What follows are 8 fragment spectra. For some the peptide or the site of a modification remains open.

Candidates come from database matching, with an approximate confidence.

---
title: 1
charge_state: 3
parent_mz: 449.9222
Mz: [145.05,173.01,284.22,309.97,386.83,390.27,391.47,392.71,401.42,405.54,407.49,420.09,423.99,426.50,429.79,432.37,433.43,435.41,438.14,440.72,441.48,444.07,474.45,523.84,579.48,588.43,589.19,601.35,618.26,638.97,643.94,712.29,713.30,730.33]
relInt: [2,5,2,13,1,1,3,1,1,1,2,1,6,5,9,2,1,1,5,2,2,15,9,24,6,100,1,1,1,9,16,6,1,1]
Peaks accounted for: 391.47 is y(3), 309.97 is y(5)^2+, 423.99 is y(7)^2+, 523.84 is y(9)^2+, 588.43 is y(10)^2+, 638.97 is y(11)^2+, 426.50 is y(11)^3+, 579.48 is y(10)-H2O^2+, 284.22 is b(3)-H2O, 474.45 is y(8)^2+ or a(5), 444.07 is precursor-H2O^3+
First choice: ATEVTLDVKPFK (0.99)
Mods: none; Formula: C62H102N14O19; Calculated monoisotopic mass: 1346.7446 Da; Explained intensity: 74%; Precursor neutral mass: 1346.745 Da

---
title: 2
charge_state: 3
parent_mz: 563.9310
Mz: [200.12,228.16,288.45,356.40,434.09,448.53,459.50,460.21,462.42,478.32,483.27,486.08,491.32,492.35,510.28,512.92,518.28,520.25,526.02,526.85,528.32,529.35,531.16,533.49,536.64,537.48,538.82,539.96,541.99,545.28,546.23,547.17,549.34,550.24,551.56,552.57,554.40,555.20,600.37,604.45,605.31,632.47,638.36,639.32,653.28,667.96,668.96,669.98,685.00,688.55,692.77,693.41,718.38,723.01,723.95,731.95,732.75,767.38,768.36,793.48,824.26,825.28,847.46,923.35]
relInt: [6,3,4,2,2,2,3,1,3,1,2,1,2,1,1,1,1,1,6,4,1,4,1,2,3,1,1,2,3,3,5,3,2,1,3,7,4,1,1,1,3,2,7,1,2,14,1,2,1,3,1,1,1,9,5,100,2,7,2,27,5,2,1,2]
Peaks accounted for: 638.36 is y(6), 767.38 is y(7), 632.47 is y(11)^2+, 667.96 is y(12)^2+, 731.95 is y(13)^2+, 228.16 is b(2), 824.26 is b(7), 462.42 is b(8)^2+, 723.01 is y(13)-H2O^2+, 200.12 is a(2), 639.32 is y(6) isotope, 768.36 is y(7) isotope, 825.28 is b(7) isotope
First choice: NIQADEMVEFSSGLK, carrying a sodium ion in place of a proton (+21.982 Da) at an undetermined site (0.90)
Precursor neutral mass: 1688.771 Da

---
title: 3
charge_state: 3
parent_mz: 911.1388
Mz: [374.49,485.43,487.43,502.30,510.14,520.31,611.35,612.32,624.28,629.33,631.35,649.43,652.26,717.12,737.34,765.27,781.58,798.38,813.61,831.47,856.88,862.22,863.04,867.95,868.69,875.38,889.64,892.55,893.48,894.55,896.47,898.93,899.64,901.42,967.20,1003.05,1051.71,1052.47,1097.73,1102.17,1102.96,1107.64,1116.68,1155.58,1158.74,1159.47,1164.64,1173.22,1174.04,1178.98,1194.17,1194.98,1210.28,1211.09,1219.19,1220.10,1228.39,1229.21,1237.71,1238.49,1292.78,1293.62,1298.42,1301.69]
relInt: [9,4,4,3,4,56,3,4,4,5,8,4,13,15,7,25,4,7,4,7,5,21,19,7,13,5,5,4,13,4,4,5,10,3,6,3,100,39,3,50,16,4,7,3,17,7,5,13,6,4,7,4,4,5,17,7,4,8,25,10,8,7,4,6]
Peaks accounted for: 1003.05 is y(19)^2+, 1051.71 is y(20)^2+, 1102.17 is y(21)^2+, 1158.74 is y(22)^2+, 1194.17 is y(23)^2+, 1237.71 is y(24)^2+, 629.33 is b(7), 612.32 is b(7)-NH3, 892.55 is b(10)-H2O, 893.48 is b(10)-NH3, 894.55 is b(10)-NH3 isotope
First choice: NAASAITPPSNLPHQQYPTGGVPIGSR picked at isotope +1 (0.70)
Precursor neutral mass: 2730.395 Da (M+1 peak)

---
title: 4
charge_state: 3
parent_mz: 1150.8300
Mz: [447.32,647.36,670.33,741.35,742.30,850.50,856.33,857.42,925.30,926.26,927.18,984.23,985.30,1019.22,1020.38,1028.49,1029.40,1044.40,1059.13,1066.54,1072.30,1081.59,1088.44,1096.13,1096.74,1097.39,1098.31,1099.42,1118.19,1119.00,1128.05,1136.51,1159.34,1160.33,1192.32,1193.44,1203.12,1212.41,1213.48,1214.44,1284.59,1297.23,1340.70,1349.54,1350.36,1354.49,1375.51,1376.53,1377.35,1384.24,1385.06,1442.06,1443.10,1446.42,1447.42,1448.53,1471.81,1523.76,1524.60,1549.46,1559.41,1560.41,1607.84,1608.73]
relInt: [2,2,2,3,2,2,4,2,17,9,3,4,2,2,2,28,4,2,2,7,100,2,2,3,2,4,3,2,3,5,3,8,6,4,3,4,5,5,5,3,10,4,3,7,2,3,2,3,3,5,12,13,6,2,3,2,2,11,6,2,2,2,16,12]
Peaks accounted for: 670.33 is y(6), 741.35 is y(7), 856.33 is y(8), 984.23 is y(9), 1097.39 is y(10), 1212.41 is y(11), 1446.42 is y(13), 1203.12 is y(21)^2+, 1284.59 is y(22)^2+, 1385.06 is y(24)^2+, 1442.06 is y(25)^2+, 1523.76 is y(26)^2+, 1607.84 is y(28)^2+, 1072.30 is y(28)^3+, 1044.40 is b(9), 1159.34 is b(10), 1119.00 is b(19)^2+, 1297.23 is b(22)^2+, 1354.49 is b(23)^2+, 1136.51 is y(20)-H2O^2+, 1028.49 is y(18)^2+ or b(18)-H2O^2+, 742.30 is y(7) isotope, 857.42 is y(8) isotope, 985.30 is y(9) isotope, 1098.31 is y(10) isotope, 1160.33 is b(10) isotope
First choice: YAPAYDAEYDPHPSYN(+0.98)FAYDIQDAYTGDSK picked at isotope +2 (0.75); alternatively YAPAYDAEYDPHPSYNFAYDIQ(+0.98)DAYTGDSK picked at isotope +2 (0.15)
Precursor neutral mass: 3449.468 Da (M+2 peak)

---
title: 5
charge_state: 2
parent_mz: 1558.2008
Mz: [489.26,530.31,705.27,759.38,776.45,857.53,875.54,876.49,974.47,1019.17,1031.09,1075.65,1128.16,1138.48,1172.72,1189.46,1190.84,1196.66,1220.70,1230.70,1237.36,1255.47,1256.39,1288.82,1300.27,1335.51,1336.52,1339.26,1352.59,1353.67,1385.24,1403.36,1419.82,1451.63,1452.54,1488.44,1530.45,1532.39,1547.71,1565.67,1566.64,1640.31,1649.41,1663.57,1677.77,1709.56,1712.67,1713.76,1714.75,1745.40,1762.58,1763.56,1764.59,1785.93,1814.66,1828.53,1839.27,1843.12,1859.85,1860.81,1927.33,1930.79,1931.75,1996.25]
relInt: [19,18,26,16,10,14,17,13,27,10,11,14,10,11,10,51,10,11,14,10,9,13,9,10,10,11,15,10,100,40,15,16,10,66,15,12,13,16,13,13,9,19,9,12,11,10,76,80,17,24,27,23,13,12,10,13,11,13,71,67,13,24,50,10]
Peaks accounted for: 489.26 is y(4), 705.27 is y(6), 776.45 is y(7), 974.47 is y(9), 1075.65 is y(10), 1189.46 is y(11), 1352.59 is y(12), 1451.63 is y(13), 1565.67 is y(14), 1712.67 is y(15), 1859.85 is y(16), 1930.79 is y(17), 1255.47 is b(12), 1663.57 is b(15), 1762.58 is b(16), 759.38 is y(7)-NH3, 1335.51 is y(12)-NH3, 1547.71 is y(14)-H2O, 1237.36 is b(12)-H2O, 1256.39 is b(12) isotope, 1353.67 is y(12) isotope, 1452.54 is y(13) isotope, 1566.64 is y(14) isotope, 1713.76 is y(15) isotope, 1763.56 is b(16) isotope, 1860.81 is y(16) isotope
First choice: GALC(+45.99)C(+45.99)GETVEEAFFNVYNTVVASETQLK picked at isotope +1 (0.85)
Mods: methylthio (MMTS) blocking on C4 and methylthio (MMTS) blocking on C5; Formula: C134H208N32O45S4; Calculated monoisotopic mass: 3113.3854 Da; Explained intensity: 62%; Precursor neutral mass: 3114.387 Da (M+1 peak)

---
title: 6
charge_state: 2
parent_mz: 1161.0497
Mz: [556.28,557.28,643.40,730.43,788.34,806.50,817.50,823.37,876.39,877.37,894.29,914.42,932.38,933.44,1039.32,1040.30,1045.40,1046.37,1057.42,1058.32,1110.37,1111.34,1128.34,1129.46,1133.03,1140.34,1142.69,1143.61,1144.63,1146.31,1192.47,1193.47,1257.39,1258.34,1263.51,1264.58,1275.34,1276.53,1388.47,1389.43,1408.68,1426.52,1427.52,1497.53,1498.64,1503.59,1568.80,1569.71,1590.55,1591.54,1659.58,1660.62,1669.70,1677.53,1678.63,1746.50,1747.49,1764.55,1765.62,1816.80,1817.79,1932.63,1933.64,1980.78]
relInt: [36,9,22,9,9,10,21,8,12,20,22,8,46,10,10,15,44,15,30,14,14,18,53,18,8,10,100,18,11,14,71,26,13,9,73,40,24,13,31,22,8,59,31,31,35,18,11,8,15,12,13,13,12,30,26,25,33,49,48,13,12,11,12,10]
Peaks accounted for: 556.28 is y(5), 643.40 is y(6), 730.43 is y(7), 817.50 is y(8), 932.38 is y(9), 1045.40 is y(10), 1192.47 is y(11), 1263.51 is y(12), 1426.52 is y(13), 1497.53 is y(14), 1568.80 is y(15), 1669.70 is y(16), 1816.80 is y(17), 823.37 is b(7), 894.29 is b(8), 1057.42 is b(9), 1128.34 is b(10), 1275.34 is b(11), 1388.47 is b(12), 1503.59 is b(13), 1590.55 is b(14), 1677.53 is b(15), 1764.55 is b(16), 1932.63 is b(18), 914.42 is y(9)-H2O, 876.39 is b(8)-H2O, 877.37 is b(8)-NH3, 1039.32 is b(9)-H2O, 1040.30 is b(9)-NH3, 1110.37 is b(10)-H2O, 1111.34 is b(10)-NH3, 1257.39 is b(11)-H2O, 1659.58 is b(15)-H2O, 1746.50 is b(16)-H2O, 557.28 is y(5) isotope, 933.44 is y(9) isotope, 1046.37 is y(10) isotope, 1058.32 is b(9) isotope, 1129.46 is b(10) isotope, 1193.47 is y(11) isotope, 1258.34 is b(11)-H2O isotope, 1264.58 is y(12) isotope, 1276.53 is b(11) isotope, 1389.43 is b(12) isotope, 1427.52 is y(13) isotope, 1498.64 is y(14) isotope, 1569.71 is y(15) isotope, 1591.54 is b(14) isotope, 1678.63 is b(15) isotope, 1765.62 is b(16) isotope, 1817.79 is y(17) isotope, 1933.64 is b(18) isotope
First choice: NPEYFTAAYAFIDSSSPAQLK picked at isotope +1 (0.90)
Mods: none; Formula: C107H154N24O34; Calculated monoisotopic mass: 2319.1059 Da; Explained intensity: 84%; Precursor neutral mass: 2320.085 Da (M+1 peak)

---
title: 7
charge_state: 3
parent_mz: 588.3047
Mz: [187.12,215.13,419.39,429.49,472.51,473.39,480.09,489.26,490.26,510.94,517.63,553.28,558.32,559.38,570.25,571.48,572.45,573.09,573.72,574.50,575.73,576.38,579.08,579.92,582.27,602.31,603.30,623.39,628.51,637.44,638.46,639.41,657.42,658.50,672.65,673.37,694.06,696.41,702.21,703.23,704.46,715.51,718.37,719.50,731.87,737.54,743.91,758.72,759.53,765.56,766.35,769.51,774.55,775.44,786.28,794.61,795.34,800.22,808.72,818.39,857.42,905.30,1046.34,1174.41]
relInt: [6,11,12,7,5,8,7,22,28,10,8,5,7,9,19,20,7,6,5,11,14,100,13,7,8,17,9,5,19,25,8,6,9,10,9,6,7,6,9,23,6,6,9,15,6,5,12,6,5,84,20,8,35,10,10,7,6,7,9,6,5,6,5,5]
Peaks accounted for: 489.26 is y(4), 602.31 is y(5), 703.23 is y(6), 818.39 is y(7), 905.30 is y(8), 553.28 is y(10)^2+, 774.55 is y(14)^2+, 215.13 is b(2), 558.32 is b(5), 657.42 is b(6), 786.28 is b(7), 857.42 is b(8), 637.44 is b(12)^2+, 702.21 is b(13)^2+, 808.72 is b(15)^2+, 658.50 is y(12)-H2O^2+, 765.56 is y(14)-H2O^2+, 628.51 is b(12)-H2O^2+, 187.12 is a(2)
First choice: TITLEVEASDTIENVK picked at isotope +1 (0.80)
Precursor neutral mass: 1761.892 Da (M+1 peak)

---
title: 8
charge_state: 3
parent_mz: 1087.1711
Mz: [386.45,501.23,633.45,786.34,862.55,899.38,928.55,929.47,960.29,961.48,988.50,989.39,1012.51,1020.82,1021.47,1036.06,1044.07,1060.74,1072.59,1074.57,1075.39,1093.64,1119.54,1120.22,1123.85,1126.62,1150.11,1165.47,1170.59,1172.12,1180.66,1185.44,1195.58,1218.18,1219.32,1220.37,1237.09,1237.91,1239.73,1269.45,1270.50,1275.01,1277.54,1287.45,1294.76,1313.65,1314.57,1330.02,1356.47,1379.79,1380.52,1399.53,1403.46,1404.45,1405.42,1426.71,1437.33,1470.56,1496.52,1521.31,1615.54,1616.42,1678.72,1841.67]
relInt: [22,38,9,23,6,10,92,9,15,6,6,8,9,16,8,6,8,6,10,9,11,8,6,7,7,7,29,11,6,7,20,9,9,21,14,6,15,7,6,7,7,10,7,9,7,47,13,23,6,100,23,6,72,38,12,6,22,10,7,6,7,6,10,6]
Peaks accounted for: 501.23 is y(4), 786.34 is y(7), 899.38 is y(8), 1012.51 is y(9), 1270.50 is y(11), 928.55 is y(16)^2+, 1020.82 is y(18)^2+, 1150.11 is y(20)^2+, 1313.65 is y(23)^2+, 633.45 is b(6), 960.29 is b(9), 1403.46 is b(13), 1615.54 is b(15), 1841.67 is b(17), 1123.85 is b(20)^2+, 1180.66 is b(21)^2+, 1237.09 is b(22)^2+, 1294.76 is b(23)^2+, 1330.02 is b(24)^2+, 1379.79 is b(25)^2+, 1437.33 is b(26)^2+, 1399.53 is y(12)-H2O, 961.48 is b(9) isotope, 1404.45 is b(13) isotope, 1616.42 is b(15) isotope
First choice: ALGYDLPMVEEGQPDPEFEEILDAVDPNR picked at isotope +1 (0.90)
Mods: none; Formula: C143H216N34O51S; Calculated monoisotopic mass: 3257.5074 Da; Explained intensity: 64%; Precursor neutral mass: 3258.491 Da (M+1 peak)

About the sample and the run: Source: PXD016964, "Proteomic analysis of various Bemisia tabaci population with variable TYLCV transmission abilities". Taxon: Bemisia tabaci. Sample details: material: whole adult insects; medium: cotton seedlings. The peptides result from digestion with trypsin. Instrument = LTQ Orbitrap Velos. Fragments were measured at unit resolution, so match them within 0.5 m/z.